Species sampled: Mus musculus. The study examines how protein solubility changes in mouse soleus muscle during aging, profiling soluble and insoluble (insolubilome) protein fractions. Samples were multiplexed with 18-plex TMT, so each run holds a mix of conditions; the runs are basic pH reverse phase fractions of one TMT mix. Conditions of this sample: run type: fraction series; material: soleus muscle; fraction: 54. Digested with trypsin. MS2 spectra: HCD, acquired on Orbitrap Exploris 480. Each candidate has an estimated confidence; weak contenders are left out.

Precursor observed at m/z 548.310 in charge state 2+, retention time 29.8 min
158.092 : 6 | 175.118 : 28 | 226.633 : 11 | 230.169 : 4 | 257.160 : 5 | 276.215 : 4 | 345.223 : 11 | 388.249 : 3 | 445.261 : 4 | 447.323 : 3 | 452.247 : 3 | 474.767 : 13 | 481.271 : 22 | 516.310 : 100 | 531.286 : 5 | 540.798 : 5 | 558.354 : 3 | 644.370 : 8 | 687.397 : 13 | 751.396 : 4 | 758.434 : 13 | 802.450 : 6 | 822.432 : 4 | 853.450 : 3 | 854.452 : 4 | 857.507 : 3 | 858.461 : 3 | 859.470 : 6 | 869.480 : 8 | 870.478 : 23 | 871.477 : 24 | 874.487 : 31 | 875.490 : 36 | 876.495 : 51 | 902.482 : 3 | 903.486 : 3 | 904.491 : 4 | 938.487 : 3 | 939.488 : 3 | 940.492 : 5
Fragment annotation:
175.118	y1 +R
345.223	y3 +AV
531.286	y5 +GE
644.370	y6 +L
452.247	b1 +(+304.21)-M(+15.99)
751.396	b4 +LGE
822.432	b5 +A
158.092	y1-NH3
257.160	y2-NH3
558.354	b3-CH4SO
687.397	b4-CH4SO
758.434	b5-CH4SO
857.507	b6-CH4SO
903.486	b6-H2O
516.310	precursor-CH4SO 2+
904.491	b6-H2O 13C
Suggested sequence: (+304.21)-M(+15.99)LGEAVR
Certainty: 0.99
Competing matches: none found
Elemental formula: C40[13C]7H83N11[15N]2O14S
Calculated monoisotopic mass: 1094.6079 Da
Matched intensity: 44%
Backbone bonds with an ion: 5 of 6
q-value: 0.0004
From protein: Ryanodine receptor 1 (Ryr1, E9PZQ0)
Residues: 1816-1822
Order taken from the database: G3-E4